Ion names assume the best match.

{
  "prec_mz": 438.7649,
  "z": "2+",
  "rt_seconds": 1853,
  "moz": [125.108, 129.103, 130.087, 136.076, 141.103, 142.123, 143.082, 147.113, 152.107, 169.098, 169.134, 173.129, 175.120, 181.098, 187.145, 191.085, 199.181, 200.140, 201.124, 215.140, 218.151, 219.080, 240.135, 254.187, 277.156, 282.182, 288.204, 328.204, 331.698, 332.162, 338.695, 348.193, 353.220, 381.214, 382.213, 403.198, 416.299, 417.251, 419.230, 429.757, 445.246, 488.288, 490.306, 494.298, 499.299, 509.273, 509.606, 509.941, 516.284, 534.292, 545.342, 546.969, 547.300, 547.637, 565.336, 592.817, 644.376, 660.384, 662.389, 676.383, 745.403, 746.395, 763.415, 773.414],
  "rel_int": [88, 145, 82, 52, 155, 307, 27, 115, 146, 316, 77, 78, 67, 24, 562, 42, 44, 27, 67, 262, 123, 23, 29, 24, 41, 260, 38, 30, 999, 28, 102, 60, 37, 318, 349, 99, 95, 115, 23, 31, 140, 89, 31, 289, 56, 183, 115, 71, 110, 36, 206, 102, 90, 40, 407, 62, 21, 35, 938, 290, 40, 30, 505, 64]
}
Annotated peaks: 147.113 -> y1+ +K, 218.151 -> y2+ +A, 381.214 -> y3+ +Y, 494.298 -> y4+ +I, 565.336 -> y5+ +A, 662.389 -> y6+ +P, 331.698 -> y6++, 215.140 -> b2+ +LT, 129.103 -> y1-H2O+, 130.087 -> y1-NH3+, 200.140 -> y2-H2O+, 201.124 -> y2-NH3+, 187.145 -> a2+, 429.757 -> p-H2O++, 141.103 -> internal-PA-CO, 169.098 -> internal-PA, 277.156 -> internal-IY, 282.182 -> internal-PAI, 348.193 -> internal-AIY, 419.230 -> internal-AIYA, 445.246 -> internal-PAIY, 516.284 -> internal-PAIYA, 136.076 -> immonium Y
Ranking:
- LTPAIYAK [confident]
Modifications: none | Chemical formula: C42H69N9O11 | Source protein: Creatine kinase S-type, mitochondrial (CKMT2, P17540) | Observed mass: 875.515 Da | Order taken from the database: L1-T2

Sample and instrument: Source species: Homo sapiens. Fragmentation | HCD.